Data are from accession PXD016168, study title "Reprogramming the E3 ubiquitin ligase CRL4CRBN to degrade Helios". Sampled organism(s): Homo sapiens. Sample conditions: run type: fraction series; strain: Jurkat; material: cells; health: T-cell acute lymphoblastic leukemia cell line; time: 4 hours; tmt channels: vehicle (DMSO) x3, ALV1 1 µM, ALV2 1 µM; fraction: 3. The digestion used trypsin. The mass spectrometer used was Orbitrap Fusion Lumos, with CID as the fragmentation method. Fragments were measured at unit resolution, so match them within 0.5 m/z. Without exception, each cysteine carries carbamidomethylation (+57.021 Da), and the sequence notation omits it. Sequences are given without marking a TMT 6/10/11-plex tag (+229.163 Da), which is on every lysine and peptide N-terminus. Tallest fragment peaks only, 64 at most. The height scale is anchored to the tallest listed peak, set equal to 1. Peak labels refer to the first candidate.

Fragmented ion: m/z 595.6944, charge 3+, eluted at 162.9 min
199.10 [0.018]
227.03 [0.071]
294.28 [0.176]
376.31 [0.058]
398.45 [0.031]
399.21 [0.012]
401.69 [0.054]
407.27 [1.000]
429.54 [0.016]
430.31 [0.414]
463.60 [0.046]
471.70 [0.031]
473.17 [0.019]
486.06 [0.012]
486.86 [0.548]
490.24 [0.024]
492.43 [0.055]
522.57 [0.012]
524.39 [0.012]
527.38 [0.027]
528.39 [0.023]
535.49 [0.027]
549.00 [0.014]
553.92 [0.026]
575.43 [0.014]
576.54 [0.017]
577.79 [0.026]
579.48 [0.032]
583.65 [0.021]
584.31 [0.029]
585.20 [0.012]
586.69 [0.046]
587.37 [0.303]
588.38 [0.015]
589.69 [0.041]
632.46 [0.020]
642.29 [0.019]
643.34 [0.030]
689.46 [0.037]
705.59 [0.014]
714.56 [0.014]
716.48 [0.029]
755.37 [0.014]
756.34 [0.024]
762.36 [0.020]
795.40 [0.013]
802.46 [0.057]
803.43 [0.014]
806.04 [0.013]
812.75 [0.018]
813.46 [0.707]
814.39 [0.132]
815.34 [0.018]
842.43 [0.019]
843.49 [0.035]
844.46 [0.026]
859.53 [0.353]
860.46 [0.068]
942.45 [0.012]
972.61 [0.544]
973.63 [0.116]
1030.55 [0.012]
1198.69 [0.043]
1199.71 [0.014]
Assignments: 376.31 [y1 +K], 490.24 [y2 +N], 587.37 [y3 +P], 294.28 [y3^2], 716.48 [y4 +E], 813.46 [y5 +P], 407.27 [y5^2], 492.43 [y7^2 +GL], 577.79 [y9^2 +GI], 632.46 [b4], 689.46 [b5 +G], 802.46 [b6 +I], 401.69 [b6^2], 859.53 [b7 +G], 430.31 [b7^2], 972.61 [b8 +L], 486.86 [b8^2], 535.49 [b9^2 +P], 1198.69 [b10 +E], 589.69 [prec-H2O^3], 588.38 [y3 13C], 803.43 [b6 13C], 814.39 [y5 13C], 860.46 [b7 13C], 973.63 [b8 13C], 1199.71 [b10 13C]
Plausible peptides:
#1 AAFIGIGLPEPNK (high)
Modifications: only the fixed ones | Molecular formula: C78[13C]8H139N17[15N]2O21 | Precursor mass error: +0.7 ppm | Bonds covered: 9 of 12 | Organism: Homo sapiens | Neutral mass: 1784.061 Da | Order not shown by the fragments: A1-I4